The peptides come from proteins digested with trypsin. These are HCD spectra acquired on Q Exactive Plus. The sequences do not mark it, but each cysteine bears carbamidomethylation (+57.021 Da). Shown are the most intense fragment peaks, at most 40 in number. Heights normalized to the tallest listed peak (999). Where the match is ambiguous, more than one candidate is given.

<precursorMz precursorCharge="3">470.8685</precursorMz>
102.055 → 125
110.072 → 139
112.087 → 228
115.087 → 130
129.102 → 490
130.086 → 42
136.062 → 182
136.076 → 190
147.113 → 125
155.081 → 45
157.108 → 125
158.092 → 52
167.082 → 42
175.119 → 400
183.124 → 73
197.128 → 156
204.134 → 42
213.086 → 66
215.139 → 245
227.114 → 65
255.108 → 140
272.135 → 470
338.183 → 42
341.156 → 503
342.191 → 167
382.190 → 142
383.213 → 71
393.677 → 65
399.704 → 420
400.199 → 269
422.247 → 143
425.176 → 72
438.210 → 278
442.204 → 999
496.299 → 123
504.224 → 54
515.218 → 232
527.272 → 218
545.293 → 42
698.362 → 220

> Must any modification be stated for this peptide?
Affirmative: phosphorylation on S9.

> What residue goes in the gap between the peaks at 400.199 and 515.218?
With a residue mass of 115.027, aspartate (D) matches the gap of 115.019.

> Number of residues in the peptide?
It has 11 residues.

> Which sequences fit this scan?
RGADDDRPS[Phospho]WR (very strong, 99%)

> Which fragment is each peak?
442.204 b8++, 272.135 internal DR, 399.704 y6-H3PO4++, 175.119 y1, 438.210 precursor-H3PO4+++, 400.199 b4, 515.218 b5, 112.087 imm R-NH3, 527.272 y4-H3PO4, 342.191 y5-H3PO4++, 157.108 y1-H2O, 393.677 b7++, 158.092 y1-NH3